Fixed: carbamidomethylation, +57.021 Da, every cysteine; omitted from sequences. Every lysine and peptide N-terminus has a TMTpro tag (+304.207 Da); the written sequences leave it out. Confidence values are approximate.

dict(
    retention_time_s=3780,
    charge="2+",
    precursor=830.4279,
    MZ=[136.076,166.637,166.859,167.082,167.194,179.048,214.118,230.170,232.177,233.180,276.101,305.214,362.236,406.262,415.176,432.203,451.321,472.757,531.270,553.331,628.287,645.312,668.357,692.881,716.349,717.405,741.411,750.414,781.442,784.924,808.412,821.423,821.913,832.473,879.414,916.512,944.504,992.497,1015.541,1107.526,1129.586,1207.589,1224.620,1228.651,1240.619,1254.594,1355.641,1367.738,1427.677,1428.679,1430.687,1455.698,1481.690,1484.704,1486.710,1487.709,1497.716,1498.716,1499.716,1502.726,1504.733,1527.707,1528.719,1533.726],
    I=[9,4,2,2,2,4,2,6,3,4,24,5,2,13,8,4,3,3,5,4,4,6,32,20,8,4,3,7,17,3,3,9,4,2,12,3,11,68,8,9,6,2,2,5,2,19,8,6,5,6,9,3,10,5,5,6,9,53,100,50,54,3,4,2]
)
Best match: TFDLYANVRPC
Match probability: 0.99
Modifications: only the fixed ones | Calculated mass: 1658.8411 Da | Precursor mass error: +0.1 ppm | Explained intensity: 46% | Cleavages seen: 10 of 10 | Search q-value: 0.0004 | Protein's organism: Mus musculus | Observed mass: 1658.841 Da | Termini: one end was not made by the enzyme | Order taken from the database: none
Annotation: 992.497 is y8; 668.357 is b3; 276.101 is y2; 692.881 is b9 2+; 1254.594 is y10; 781.442 is b4; 406.262 is b1; 879.414 is y7; 944.504 is b5; 136.076 is Imm-Y; 821.423 is precursor-H2O 2+; 1107.526 is y9; 1015.541 is b6; 415.176 is y3-NH3; 716.349 is y6; 1129.586 is b7; 645.312 is y5; 1367.738 is b9-NH3; 305.214 is tag ion; 531.270 is y4; 1228.651 is b8; 179.048 is y1; 821.913 is precursor-NH3 2+; 628.287 is y5-NH3; 432.203 is y3; 553.331 is b2; 916.512 is a5; 741.411 is b10 2+; 214.118 is internal-NV

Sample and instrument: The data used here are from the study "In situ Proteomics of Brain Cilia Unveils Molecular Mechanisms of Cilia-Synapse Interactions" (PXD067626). The biological source of the sample is Mus musculus. Sample conditions: extract: streptavidin-enriched biotinylated proteins; fraction: fraction 8. For digestion, trypsin was used. Fragmentation = HCD.